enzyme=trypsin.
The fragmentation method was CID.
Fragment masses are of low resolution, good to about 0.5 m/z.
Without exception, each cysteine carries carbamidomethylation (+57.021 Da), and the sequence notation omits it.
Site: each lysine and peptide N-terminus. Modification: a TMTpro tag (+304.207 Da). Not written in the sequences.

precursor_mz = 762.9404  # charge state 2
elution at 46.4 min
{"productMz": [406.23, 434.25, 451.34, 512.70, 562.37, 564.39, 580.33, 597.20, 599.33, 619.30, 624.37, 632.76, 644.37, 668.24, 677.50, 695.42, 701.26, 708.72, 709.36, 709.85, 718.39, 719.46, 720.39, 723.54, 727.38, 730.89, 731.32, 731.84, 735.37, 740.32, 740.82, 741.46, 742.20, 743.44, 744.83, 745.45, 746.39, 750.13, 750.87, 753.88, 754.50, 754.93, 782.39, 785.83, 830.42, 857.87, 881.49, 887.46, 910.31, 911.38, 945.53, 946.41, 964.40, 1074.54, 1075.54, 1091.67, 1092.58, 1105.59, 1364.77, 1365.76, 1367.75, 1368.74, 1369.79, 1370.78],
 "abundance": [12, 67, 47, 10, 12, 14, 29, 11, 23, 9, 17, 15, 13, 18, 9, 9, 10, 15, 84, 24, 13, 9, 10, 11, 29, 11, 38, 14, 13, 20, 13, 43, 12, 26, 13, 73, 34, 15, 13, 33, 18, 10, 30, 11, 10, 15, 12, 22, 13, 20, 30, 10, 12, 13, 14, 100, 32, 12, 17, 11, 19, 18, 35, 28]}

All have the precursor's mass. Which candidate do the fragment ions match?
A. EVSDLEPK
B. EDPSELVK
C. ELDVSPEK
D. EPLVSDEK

Which one? D, EPLVSDEK.

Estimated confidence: firm, 99%
Fragment ions: 451.34 y1, 580.33 y2, 695.42 y3, 782.39 y4, 881.49 y5, 1091.67 y7, 434.25 b1, 644.37 b3, 743.44 b4, 830.42 b5, 945.53 b6, 1074.54 b7, 562.37 y2-H2O, 406.23 a1, 753.88 p-H2O^2+, 946.41 b6 isotope, 1092.58 y7 isotope